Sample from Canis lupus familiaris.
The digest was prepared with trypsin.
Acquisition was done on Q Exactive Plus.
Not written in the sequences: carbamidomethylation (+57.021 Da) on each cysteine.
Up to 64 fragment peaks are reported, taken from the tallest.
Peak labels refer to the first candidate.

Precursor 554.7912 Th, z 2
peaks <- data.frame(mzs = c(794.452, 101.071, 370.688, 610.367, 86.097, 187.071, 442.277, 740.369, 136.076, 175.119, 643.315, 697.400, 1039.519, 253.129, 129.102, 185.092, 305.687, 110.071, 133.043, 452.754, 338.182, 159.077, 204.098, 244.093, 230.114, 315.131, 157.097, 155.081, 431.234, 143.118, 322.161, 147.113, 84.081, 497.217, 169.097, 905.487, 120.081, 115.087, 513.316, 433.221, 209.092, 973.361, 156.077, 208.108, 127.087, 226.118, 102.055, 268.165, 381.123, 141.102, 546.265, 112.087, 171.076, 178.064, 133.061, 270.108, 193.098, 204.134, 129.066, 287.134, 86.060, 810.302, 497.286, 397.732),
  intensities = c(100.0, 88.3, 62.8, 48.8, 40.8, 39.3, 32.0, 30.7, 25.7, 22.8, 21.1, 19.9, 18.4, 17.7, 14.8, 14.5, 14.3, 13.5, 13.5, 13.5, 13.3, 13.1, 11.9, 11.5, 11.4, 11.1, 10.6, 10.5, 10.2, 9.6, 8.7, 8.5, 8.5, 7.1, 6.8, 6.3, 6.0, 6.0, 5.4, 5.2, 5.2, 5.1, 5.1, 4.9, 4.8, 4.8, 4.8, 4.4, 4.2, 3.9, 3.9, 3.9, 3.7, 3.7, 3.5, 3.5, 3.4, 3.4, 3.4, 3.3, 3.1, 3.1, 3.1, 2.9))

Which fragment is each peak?
175.12	y1
442.28	y4
513.32	y5
610.37	y6
305.69	y6²⁺
697.40	y7
794.45	y8
397.73	y8²⁺
187.07	b2
315.13	b3
905.49	y9-NH3
452.75	y9-H2O²⁺
159.08	a2
287.13	a3
127.09	int(PG-CO)
141.10	int(PA-CO)
155.08	int(PG)
157.10	int(PS-CO)
169.10	int(PA)
185.09	int(PS)
226.12	int(QP)
244.09	int(DQ)
268.17	int(PGL)
86.10	imm L/I
101.07	imm Q
112.09	imm R-NH3

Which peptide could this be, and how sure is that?
ADQPSPAPGLR [99%]

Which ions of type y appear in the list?
y1, y4, y5, y6, y7 and y8.